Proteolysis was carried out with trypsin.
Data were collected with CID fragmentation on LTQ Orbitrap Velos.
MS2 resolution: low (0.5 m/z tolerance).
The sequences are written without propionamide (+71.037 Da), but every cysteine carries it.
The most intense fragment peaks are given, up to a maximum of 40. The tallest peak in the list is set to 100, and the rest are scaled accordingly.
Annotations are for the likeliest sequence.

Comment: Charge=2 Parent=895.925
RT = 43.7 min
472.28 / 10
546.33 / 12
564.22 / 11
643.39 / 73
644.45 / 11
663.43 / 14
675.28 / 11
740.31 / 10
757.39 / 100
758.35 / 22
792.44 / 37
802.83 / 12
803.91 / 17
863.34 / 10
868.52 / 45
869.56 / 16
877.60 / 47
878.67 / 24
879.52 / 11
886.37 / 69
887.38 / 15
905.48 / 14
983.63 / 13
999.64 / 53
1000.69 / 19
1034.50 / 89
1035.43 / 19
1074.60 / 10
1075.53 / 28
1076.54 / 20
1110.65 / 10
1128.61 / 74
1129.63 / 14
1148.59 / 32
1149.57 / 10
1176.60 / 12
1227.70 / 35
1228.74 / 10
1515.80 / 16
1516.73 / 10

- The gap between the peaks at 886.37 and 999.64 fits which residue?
  Measured gap 113.27 versus residue mass 113.08: a match to leucine or isoleucine (L/I).

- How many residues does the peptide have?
  Its length is 16 residues.

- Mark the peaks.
  y5 = 546.33, y6 +P = 643.39, y7 +N = 757.39, y8 +E = 886.37, y9 +I = 999.64, y10 +E = 1128.61, y11 +V = 1227.70, b5 = 564.22, b6 +V = 663.43, b7 +E = 792.44, b8 +I = 905.48, b9 +E = 1034.50, b10 +N = 1148.59, b14 = 1515.80, y10-H2O = 1110.65, y6 iso1 = 644.45, y7 iso1 = 758.35, y8 iso1 = 887.38, y9 iso1 = 1000.69, b9 iso1 = 1035.43, y10 iso1 = 1129.63, b10 iso1 = 1149.57, y11 iso1 = 1228.74, b14 iso1 = 1516.73

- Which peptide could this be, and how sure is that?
  GDVYEVEIENPNGVEK
Estimated confidence: very high
Competing matches: -

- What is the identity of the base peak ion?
  The identity of the m/z 757.39 peak is y7: the last 7 residues (NPNGVEK), charge 1+.

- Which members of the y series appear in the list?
  y5, y6, y7, y8, y9, y10 and y11.